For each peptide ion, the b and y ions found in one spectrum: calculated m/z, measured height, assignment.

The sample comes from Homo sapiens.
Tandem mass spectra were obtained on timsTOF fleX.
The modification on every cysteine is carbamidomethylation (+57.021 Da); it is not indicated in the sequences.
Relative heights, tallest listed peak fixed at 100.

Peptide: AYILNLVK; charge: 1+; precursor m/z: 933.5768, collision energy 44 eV
<pre>
235.108 37 "b(2)"
359.265 49 "y(3)"
461.276 100 "b(4)"
473.308 24 "y(4)"
575.319 76 "b(5)"
586.392 83 "y(5)"
688.403 60 "b(6)"
699.476 60 "y(6)"
787.471 29 "b(7)"
</pre>

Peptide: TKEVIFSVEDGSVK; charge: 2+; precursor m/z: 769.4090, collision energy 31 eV
<pre>
359.193 100 "b(3)"
458.261 55 "b(4)"
571.345 49 "b(5)"
634.304 31 "y(6)"
733.373 7 "y(7)"
967.473 54 "y(9)"
1080.557 43 "y(10)"
</pre>

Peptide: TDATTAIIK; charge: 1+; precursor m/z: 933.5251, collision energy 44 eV
<pre>
389.167 51 "b(4)"
444.318 31 "y(4)"
490.214 20 "b(5)"
545.366 41 "y(5)"
561.251 100 "b(6)"
674.336 82 "b(7)"
717.451 26 "y(7)"
787.420 78 "b(8)"
</pre>

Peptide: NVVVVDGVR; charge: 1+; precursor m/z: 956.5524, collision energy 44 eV
<pre>
313.187 65 "b(3)"
331.209 79 "y(3)"
412.255 64 "b(4)"
626.351 58 "b(6)"
644.373 68 "y(6)"
782.441 100 "b(8)"
</pre>

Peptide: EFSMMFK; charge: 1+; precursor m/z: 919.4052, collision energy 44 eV
<pre>
495.191 25 "b(4)"
626.231 100 "b(5)"
643.294 44 "y(5)"
773.300 23 "b(6)"
790.363 35 "y(6)"
</pre>